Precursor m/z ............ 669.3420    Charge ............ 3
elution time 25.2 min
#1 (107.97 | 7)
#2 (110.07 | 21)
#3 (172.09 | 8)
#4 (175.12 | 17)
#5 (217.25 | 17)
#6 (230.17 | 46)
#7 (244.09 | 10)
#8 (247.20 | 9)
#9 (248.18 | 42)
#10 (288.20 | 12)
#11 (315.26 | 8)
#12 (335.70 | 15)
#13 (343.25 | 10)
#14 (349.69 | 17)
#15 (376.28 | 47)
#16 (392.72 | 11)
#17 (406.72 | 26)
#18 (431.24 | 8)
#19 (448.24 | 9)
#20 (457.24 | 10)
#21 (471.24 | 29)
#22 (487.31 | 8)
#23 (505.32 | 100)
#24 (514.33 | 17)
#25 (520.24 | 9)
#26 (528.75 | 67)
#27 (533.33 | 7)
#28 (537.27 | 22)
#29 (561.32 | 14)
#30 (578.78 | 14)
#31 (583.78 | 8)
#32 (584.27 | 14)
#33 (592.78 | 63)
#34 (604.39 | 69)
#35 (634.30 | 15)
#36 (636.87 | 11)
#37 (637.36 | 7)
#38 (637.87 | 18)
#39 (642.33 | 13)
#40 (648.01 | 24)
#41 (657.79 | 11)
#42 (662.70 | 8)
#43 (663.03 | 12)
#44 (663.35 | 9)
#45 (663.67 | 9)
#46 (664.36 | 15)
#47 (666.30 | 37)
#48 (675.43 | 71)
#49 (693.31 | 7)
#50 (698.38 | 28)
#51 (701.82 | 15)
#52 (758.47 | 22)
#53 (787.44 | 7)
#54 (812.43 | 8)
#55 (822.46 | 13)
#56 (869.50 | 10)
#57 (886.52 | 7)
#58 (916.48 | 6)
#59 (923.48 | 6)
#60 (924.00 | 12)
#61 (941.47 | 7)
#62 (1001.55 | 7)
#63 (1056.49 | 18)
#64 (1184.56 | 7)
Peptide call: [TMT6plex]-W[Dioxidation]LHNEDQM[Oxidation]AVEK[TMT6plex] (prob. 90%)
Modifications: a TMT 6/10/11-plex tag on the N-terminus, dioxidation on W1, oxidation on M8 and a TMT 6/10/11-plex tag on K12
Formula: C81[13C]8H138N20[15N]2O28S
Mass error: +3.0 ppm
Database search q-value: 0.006
Protein's organism: Rattus norvegicus
Stretches of unproven order: none
Assigned peaks:
#1 (107.97 | 7) (none)
#2 (110.07 | 21) (imm. H)
#3 (172.09 | 8) (none)
#4 (175.12 | 17) (none)
#5 (217.25 | 17) (none)
#6 (230.17 | 46) (cleaved tag)
#7 (244.09 | 10) (internal-NE)
#8 (247.20 | 9) (none)
#9 (248.18 | 42) (none)
#10 (288.20 | 12) (none)
#11 (315.26 | 8) (none)
#12 (335.70 | 15) (none)
#13 (343.25 | 10) (none)
#14 (349.69 | 17) (b3++)
#15 (376.28 | 47) (y1)
#16 (392.72 | 11) (none)
#17 (406.72 | 26) (b4++)
#18 (431.24 | 8) (none)
#19 (448.24 | 9) (b1)
#20 (457.24 | 10) (none)
#21 (471.24 | 29) (b5++)
#22 (487.31 | 8) (y2-H2O)
#23 (505.32 | 100) (y2)
#24 (514.33 | 17) (none)
#25 (520.24 | 9) (b6-NH3++)
#26 (528.75 | 67) (b6++)
#27 (533.33 | 7) (a2)
#28 (537.27 | 22) (none)
#29 (561.32 | 14) (b2)
#30 (578.78 | 14) (none)
#31 (583.78 | 8) (b7-H2O++)
#32 (584.27 | 14) (b7-NH3++)
#33 (592.78 | 63) (b7++)
#34 (604.39 | 69) (y3)
#35 (634.30 | 15) (none)
#36 (636.87 | 11) (none)
#37 (637.36 | 7) (none)
#38 (637.87 | 18) (none)
#39 (642.33 | 13) (none)
#40 (648.01 | 24) (precursor-CH4SO+++)
#41 (657.79 | 11) (b8-NH3++)
#42 (662.70 | 8) (none)
#43 (663.03 | 12) (none)
#44 (663.35 | 9) (none)
#45 (663.67 | 9) (none)
#46 (664.36 | 15) (none)
#47 (666.30 | 37) (b8++)
#48 (675.43 | 71) (y4)
#49 (693.31 | 7) (b9-NH3++)
#50 (698.38 | 28) (b3)
#51 (701.82 | 15) (b9++)
#52 (758.47 | 22) (y5-CH4SO)
#53 (787.44 | 7) (none)
#54 (812.43 | 8) (b4)
#55 (822.46 | 13) (y5)
#56 (869.50 | 10) (none)
#57 (886.52 | 7) (y6-CH4SO)
#58 (916.48 | 6) (none)
#59 (923.48 | 6) (none)
#60 (924.00 | 12) (none)
#61 (941.47 | 7) (b5)
#62 (1001.55 | 7) (y7-CH4SO)
#63 (1056.49 | 18) (b6)
#64 (1184.56 | 7) (b7)

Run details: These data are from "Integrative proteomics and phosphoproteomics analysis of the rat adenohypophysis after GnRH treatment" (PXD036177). This one is from Rattus norvegicus. The sample: material: adenohypophysis; multiplexed conditions: negative control and GnRH (gonadorelin) treated. For digestion, trypsin was used. MS instrument: Q Exactive HF | fragmentation: HCD.